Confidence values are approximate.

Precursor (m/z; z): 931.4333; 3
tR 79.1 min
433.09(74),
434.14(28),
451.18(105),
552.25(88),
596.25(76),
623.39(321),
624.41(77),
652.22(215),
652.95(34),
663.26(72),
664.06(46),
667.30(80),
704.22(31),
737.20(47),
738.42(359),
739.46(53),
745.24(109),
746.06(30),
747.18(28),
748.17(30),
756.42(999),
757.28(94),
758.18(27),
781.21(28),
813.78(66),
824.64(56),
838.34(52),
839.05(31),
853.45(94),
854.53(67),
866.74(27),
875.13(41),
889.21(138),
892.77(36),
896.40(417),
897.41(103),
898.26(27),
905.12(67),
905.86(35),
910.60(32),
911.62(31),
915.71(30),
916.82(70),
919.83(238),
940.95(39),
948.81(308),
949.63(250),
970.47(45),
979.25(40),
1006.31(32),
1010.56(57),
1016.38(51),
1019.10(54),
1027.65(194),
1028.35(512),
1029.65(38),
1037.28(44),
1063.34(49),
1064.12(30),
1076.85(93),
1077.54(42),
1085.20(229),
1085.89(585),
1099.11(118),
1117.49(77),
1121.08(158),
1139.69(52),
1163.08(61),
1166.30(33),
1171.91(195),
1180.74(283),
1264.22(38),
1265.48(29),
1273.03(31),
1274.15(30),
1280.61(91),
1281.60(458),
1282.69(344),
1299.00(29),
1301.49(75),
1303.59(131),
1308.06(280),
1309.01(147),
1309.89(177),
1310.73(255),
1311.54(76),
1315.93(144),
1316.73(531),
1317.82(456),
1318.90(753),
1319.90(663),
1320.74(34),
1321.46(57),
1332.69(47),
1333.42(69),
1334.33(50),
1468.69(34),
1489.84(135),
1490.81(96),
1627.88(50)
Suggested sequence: [TMTpro]-QYANDNGVDGEWTYDDATK[TMTpro], carrying a sodium ion in place of a proton (+21.982 Da) at an undetermined site, 0.90
Precursor neutral mass: 2791.278 Da
Assignments: 451.18 (y1+); 552.25 (y2+); 596.25 (b2+); 623.39 (y3+); 624.41 (y3+ 13C); 652.22 (b9++ or y8++); 667.30 (b3+); 738.42 (y4+); 739.46 (y4+ 13C); 745.24 (b11++ or y10++); 853.45 (y5+); 889.21 (b13++); 896.40 (b5+); 897.41 (b5+ 13C); 948.81 (y14++); 970.47 (b14++); 1010.56 (b6+); 1016.38 (y6+); 1028.35 (b15++); 1085.89 (b16++); 1099.11 (y17++); 1117.49 (y7+); 1121.08 (b17++); 1180.74 (y18++); 1303.59 (y8+ or b9+); 1489.84 (y10+ or b11+)

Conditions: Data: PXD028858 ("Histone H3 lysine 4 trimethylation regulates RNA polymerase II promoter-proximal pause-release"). The origin of the sample is Mus musculus. Experimental condition: strain: E14 embryonic stem cells, DPY30-mAID; material: cells; extract: immunoprecipitate; mixed conditions: vehicle (DMSO) 0 h and auxin 8 h; anti-RNA polymerase II and IgG control pull-downs. Proteolysis was carried out with trypsin. How were the spectra acquired? On Orbitrap Fusion Lumos, using CID. Low-resolution MS/MS; allow 0.5 m/z on fragment masses.